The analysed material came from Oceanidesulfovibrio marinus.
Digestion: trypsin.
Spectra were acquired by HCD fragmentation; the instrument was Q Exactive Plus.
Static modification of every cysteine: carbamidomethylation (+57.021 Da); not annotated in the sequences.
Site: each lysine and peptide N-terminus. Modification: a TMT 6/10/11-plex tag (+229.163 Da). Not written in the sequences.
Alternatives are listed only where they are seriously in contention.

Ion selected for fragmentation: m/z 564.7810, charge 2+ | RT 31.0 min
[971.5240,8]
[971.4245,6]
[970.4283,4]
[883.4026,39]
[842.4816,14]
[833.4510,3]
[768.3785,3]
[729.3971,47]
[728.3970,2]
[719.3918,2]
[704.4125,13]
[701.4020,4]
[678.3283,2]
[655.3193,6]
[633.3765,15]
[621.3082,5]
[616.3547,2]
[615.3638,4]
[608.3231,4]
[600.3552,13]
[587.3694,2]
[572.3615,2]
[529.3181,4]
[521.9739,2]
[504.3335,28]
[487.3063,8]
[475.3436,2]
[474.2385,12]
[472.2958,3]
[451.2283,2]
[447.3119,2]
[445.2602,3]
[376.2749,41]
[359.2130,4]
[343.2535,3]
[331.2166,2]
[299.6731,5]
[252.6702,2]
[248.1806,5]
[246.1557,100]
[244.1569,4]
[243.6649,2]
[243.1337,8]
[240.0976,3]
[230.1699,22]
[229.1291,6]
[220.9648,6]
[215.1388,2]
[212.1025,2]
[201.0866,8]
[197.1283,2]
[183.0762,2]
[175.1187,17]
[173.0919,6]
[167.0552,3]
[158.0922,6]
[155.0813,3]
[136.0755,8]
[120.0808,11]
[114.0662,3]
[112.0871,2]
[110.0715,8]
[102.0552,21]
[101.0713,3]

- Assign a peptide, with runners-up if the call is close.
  {"EDFFDAR": "99%"}

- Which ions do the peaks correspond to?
  175.1187,y1
246.1557,y2
655.3193,y5
359.2130,b1
474.2385,b2
621.3082,b3
768.3785,b4
883.4026,b5
158.0922,y1-NH3
229.1291,y2-NH3
331.2166,a1
102.0552,E immonium
112.0871,R-NH3 immonium
120.0808,F immonium
230.1699,intact tag

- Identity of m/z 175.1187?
  Ion y1 is the peak at m/z 175.1187: the last residue (R), charge 1+.